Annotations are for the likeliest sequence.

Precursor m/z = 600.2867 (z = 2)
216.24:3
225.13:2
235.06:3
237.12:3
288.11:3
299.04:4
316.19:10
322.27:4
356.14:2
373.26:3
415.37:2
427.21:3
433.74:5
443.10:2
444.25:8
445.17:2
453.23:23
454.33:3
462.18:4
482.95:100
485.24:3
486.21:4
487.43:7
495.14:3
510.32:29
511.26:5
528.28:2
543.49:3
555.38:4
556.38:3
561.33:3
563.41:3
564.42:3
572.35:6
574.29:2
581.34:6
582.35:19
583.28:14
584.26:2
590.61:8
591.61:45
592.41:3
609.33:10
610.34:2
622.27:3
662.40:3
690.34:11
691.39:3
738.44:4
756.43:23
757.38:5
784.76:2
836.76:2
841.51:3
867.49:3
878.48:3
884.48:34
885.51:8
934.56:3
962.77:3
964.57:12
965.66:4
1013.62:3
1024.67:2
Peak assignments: 288.11 -> a(2) | 316.19 -> b(2) | 322.27 -> y(2) | 427.21 -> b(3)-NH3 | 444.25 -> b(3) | 445.17 -> b(3) isotope | 453.23 -> y(3) | 454.33 -> y(3) isotope | 510.32 -> y(4) | 511.26 -> y(4) isotope | 574.29 -> b(4)-NH3 | 591.61 -> parent-H2O++ | 609.33 -> y(5) | 610.34 -> y(5) isotope | 662.40 -> a(5) | 690.34 -> b(5) | 691.39 -> b(5) isotope | 738.44 -> y(6)-H2O | 756.43 -> y(6) | 757.38 -> y(6) isotope | 867.49 -> y(7)-NH3 | 878.48 -> b(7) | 884.48 -> y(7) | 885.51 -> y(7) isotope | 1013.62 -> y(8)
Assignment: WEQFVGMFR - 99%
Formula: C57H78N14O13S | Calculated monoisotopic mass: 1198.5593 Da | Error: -0.4 ppm | Share of listed intensity explained: 48% | Taxon: Myxococcus xanthus | Observed mass: 1198.559 Da | Residues the ladder does not order: F8-R9

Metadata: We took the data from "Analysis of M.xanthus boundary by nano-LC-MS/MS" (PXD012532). The biological material was derived from Myxococcus xanthus DK 1622. Protease for the digest: trypsin. Instrument: LTQ Orbitrap Velos (fragmentation by CID). MS2 resolution: low (0.5 m/z tolerance).